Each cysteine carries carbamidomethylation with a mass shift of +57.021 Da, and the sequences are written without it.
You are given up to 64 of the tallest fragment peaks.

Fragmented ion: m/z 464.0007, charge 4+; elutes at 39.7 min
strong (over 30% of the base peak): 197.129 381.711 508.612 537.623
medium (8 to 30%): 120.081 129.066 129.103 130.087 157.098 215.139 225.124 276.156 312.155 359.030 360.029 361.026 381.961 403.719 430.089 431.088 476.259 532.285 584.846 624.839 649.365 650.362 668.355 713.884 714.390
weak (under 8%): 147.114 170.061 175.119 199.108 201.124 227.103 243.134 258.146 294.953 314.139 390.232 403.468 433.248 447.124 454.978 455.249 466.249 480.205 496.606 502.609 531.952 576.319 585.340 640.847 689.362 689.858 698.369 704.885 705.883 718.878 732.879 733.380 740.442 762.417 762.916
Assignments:
m/z 147.114: y1
m/z 276.156: y2
m/z 584.846: y9++
m/z 390.232: y9+++
m/z 649.365: y10++
m/z 433.248: y10+++
m/z 713.884: y11++
m/z 476.259: y11+++
m/z 762.417: y12++
m/z 508.612: y12+++
m/z 381.711: y12++++
m/z 537.623: y13+++
m/z 403.468: y13++++
m/z 243.134: b2
m/z 129.103: y1-H2O
m/z 130.087: y1-NH3
m/z 258.146: y2-H2O
m/z 640.847: y10-NH3++
m/z 704.885: y11-H2O++
m/z 225.124: b2-H2O
m/z 312.155: b3-H2O
m/z 215.139: a2
m/z 199.108: internal PE-CO
m/z 201.124: internal IS
m/z 227.103: internal PE
m/z 381.961: y12++++ isotope
m/z 403.719: y13++++ isotope
m/z 714.390: y11++ isotope
m/z 762.916: y12++ isotope
Shortlist: {"EISPEEPLRRLQEEK": "confident, 99%"}
Chemical formula: C79H133N23O28
Error: +2.5 ppm
Explained intensity: 61%
Species: Homo sapiens
Measured neutral mass: 1851.974 Da

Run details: The sample comes from Homo sapiens. Proteins were proteolysed with trypsin. MS/MS fragmentation: HCD.